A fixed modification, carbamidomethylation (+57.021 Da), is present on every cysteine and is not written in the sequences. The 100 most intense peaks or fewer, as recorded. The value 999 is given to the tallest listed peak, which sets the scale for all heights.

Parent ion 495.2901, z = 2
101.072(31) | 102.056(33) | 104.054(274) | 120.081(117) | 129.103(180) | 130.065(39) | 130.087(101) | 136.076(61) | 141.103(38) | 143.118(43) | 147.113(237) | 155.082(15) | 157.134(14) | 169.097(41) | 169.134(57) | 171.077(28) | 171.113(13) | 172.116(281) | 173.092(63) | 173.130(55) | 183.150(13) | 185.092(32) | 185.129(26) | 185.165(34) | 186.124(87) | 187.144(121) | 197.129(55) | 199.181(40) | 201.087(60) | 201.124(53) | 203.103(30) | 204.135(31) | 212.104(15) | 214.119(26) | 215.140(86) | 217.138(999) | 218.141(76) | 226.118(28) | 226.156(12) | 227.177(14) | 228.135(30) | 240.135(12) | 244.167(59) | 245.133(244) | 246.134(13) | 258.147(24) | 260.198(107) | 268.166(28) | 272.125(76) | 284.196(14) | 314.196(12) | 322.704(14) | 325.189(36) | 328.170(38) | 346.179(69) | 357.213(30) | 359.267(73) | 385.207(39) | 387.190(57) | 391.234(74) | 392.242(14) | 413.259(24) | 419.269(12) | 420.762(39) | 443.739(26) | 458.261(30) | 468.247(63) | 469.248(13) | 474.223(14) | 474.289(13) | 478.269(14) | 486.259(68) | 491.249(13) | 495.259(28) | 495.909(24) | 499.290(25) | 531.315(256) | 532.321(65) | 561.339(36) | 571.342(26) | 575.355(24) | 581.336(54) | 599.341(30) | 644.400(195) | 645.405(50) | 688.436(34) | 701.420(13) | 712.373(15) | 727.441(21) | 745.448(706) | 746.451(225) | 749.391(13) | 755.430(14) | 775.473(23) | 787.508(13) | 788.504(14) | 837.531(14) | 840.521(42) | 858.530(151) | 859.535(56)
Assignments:
ion	m/z
y1	147.113
y2	260.198
y3	359.267
y4	474.289
y5	531.315
y6	644.400
y6^2+	322.704
y7	745.448
y8	858.530
b2	245.133
b3	346.179
y1-18	129.103
y1-17	130.087
y7-18	727.441
y8-18	840.521
y8-18^2+	420.762
b3-18	328.170
b7-18	712.373
a2	217.138
internal IG-28	143.118
internal IG	171.113
internal LT-28	187.144
internal LT-18	197.129
internal LT	215.140
internal GDV	272.125
internal IGDV	385.207
internal TIGD	387.190
imm. M	104.054
a2 isotope	218.141
b2 isotope	246.134
y5 isotope	532.321
y6 isotope	645.405
y7 isotope	746.451
y8 isotope	859.535
Peptide: MLTIGDVIK
Confidence: 0.99
Modified residues: none
Chemical formula: C44H80N10O13S
Calculated monoisotopic mass: 988.5627 Da
Error: +3.0 ppm
Cleavages seen: 8 of 8
Protein's organism: Homo sapiens
Order taken from the database: none

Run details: Organism(s): Homo sapiens. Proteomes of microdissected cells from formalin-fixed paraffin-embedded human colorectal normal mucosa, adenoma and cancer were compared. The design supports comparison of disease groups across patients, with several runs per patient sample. Experimental condition: material: colorectal tissue, microdissected cells (FFPE); clinical group: cancer. Fragmentation mode: HCD.